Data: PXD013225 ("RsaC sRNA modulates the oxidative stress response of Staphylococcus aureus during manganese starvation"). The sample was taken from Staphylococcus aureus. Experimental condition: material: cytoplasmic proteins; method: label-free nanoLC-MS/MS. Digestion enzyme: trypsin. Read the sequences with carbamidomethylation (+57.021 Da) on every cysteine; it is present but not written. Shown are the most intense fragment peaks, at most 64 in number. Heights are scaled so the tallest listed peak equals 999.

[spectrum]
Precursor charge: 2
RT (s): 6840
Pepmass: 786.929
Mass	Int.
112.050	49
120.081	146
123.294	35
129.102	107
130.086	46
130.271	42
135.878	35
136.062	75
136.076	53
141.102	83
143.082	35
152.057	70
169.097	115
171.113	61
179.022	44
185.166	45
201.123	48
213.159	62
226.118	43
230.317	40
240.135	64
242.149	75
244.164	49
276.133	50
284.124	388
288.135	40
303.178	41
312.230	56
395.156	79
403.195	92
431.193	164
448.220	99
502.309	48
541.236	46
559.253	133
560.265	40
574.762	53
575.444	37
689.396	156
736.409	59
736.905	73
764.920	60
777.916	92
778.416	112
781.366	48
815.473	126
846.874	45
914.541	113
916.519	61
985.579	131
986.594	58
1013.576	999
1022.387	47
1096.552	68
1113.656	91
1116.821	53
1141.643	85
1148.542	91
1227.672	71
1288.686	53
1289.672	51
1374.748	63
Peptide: TPFNQAVDVVKAGAR [confident]
Molecular formula: C69H113N21O21 | Matched intensity: 20% | Cleavages seen: 8 of 14 | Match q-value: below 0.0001 | From protein: Alcohol dehydrogenase (adh, Q99W07) | Residues whose order the peaks leave open: N4-Q5, D8-V10, K11-A12, G13-R15
Explained peaks:
  120.081 imm. F
  171.113 a2
  303.178 y3
  502.309 y5
  736.409 y14++
  736.905 y14++ isotope
  777.916 prec-H2O++
  778.416 prec-NH3++
  815.473 y8
  914.541 y9
  985.579 y10
  1227.672 y12
  1374.748 y13